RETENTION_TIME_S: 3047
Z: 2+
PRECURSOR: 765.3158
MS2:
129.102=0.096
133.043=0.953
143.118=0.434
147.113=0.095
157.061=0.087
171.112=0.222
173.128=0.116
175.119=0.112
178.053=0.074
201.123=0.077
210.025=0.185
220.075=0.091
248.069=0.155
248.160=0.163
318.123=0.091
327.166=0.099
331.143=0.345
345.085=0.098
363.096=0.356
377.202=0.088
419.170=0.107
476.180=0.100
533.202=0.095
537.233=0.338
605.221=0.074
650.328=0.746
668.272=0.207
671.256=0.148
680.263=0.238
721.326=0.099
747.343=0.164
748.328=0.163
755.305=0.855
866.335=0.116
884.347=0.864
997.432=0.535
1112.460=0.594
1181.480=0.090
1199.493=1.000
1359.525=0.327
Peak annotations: {"y1-H2O": 129.102, "C(cam) immonium": 133.043, "a2": 143.118, "y1": 147.113, "b2": 171.112, "internal-C(+57.02)S-CO": 220.075, "internal-C(+57.02)S": 248.069, "y2": 248.160, "b3": 331.143, "internal-C(+57.02)SD-H2O": 345.085, "internal-C(+57.02)SD": 363.096, "y3": 377.202, "internal-LC(+57.02)SD": 476.180, "b5": 533.202, "y4": 537.233, "y5": 668.272, "y11-H2O^2+": 671.256, "y11^2+": 680.263, "y6": 755.305, "y7-H2O": 866.335, "y7": 884.347, "y8": 997.432, "y9": 1112.460, "y10-H2O": 1181.480, "y10": 1199.493, "y11": 1359.525}
First choice: GLC(+57.02)SDLESMC(+57.02)ETK
Confidence in the match: 99%
Lower-ranked matches: -
Molecular formula: C59H100N16O25S3
Calculated mass: 1528.6208 Da
Matched intensity: 80%

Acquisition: The sample derives from Homo sapiens. Conditions of this sample: strain: HEK293T; material: cells; genotype: FLAG-KAP1 overexpression. Digest: trypsin. Recorded with HCD fragmentation (instrument: Q Exactive).